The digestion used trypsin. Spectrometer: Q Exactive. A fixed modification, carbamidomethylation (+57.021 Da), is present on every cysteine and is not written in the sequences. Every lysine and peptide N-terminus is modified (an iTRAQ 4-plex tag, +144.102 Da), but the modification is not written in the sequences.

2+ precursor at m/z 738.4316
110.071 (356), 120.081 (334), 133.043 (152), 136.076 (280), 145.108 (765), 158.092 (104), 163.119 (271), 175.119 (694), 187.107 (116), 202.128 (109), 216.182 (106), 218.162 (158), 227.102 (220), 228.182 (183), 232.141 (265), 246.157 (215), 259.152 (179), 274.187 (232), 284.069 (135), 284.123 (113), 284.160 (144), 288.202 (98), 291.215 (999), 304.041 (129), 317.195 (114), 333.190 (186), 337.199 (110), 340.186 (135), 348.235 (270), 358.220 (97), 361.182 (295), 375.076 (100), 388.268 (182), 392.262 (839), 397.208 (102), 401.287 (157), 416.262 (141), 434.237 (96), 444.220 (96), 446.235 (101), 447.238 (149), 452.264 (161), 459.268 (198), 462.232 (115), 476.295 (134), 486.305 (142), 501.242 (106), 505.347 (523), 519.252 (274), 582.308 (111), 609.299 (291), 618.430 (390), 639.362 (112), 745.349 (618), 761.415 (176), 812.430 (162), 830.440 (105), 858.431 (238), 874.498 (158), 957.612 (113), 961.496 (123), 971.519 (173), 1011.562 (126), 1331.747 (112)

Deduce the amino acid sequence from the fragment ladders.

In neutral form, the 2+ precursor at m/z 738.4316 has a mass of 1474.849 Da.

y series from the C-terminal end, starting value H2O + H+ (19.018):
y1 291.215: +272.197 = K(+144.10)
y2 392.262: +101.047 = T
y3 505.347: +113.085 = L/I
y4 618.430: +113.083 = L/I
y 957.612: +339.182 = an open gap
Last y ion to MH+: 518.24 = an open gap

b ladder, read from the N-terminal end, beginning with a proton (1.007):
b1 232.141: +231.134 = S with the terminal +144.10
b2 361.182: +129.041 = E
b3 462.232: +101.050 = T
b4 519.252: +57.020 = G
b6 745.349: +226.097 = a gap (could be E + P, in either order)
b7 858.431: +113.082 = L/I
b8 971.519: +113.088 = L/I
Step from the last b ion to MH+ less water: 486.33 = an open gap

Together the steps give SETG<226.097>LLLTK, with each open stretch written as its mass. Read L as L or I.

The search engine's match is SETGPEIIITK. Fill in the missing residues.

226.097: PE, 226.095 by calculation
The peptide's calculated mass is 1474.849 Da.

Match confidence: secure
Marked peaks: cleaved tag at 145.108, b1 at 232.141, y1-NH3 at 274.187, internal GPE at 284.123, y1 at 291.215, a2 at 333.190, internal PEI at 340.186, b2 at 361.182, y2 at 392.262, internal GPEI at 397.208, a3 at 434.237, b3-H2O at 444.220, b3 at 462.232, b4-H2O at 501.242, y3 at 505.347, b4 at 519.252, y4 at 618.430, b6 at 745.349, a7 at 830.440, b7 at 858.431, y7 at 957.612, b8 at 971.519